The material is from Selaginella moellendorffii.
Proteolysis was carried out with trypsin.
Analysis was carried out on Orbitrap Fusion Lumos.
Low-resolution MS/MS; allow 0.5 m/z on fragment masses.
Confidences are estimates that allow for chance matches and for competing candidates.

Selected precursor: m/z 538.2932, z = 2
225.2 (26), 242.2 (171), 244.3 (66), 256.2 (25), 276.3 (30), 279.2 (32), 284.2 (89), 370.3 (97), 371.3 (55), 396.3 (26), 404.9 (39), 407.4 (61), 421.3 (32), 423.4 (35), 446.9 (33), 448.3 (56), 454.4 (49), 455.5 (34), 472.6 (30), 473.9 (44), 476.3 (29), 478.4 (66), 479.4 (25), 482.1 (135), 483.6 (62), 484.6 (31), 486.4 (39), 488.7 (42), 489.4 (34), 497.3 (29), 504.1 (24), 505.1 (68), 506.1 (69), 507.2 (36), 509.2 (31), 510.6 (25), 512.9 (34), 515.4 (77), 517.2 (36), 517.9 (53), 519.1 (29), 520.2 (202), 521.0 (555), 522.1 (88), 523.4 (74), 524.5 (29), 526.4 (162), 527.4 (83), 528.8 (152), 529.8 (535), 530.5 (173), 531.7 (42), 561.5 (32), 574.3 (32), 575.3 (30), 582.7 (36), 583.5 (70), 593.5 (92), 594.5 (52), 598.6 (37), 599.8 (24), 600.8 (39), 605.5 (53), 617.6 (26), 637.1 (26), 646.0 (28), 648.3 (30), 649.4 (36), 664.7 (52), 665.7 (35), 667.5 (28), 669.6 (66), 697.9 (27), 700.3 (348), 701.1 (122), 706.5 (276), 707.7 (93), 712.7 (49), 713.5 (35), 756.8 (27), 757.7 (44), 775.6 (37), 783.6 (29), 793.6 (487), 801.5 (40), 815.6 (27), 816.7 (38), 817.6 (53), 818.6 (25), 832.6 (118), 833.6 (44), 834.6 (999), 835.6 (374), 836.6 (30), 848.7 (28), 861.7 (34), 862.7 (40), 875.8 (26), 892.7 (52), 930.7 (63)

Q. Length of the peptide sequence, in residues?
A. Peptide length = 9 residues.

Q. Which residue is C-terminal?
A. Lysine, symbol K.

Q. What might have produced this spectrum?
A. LQQLDAYPK
Estimated probability: 99%
Runners-up: none

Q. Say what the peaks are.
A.
225.2 b2-NH3
242.2 b2
244.3 y2
370.3 b3
407.4 y3
478.4 y4
479.4 y4 M+1
482.1 y8 2+
483.6 b4
529.8 p-H2O 2+
593.5 y5
598.6 b5
669.6 b6
706.5 y6
707.7 y6 M+1
832.6 b7
833.6 b7 M+1
834.6 y7
835.6 y7 M+1

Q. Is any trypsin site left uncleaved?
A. None.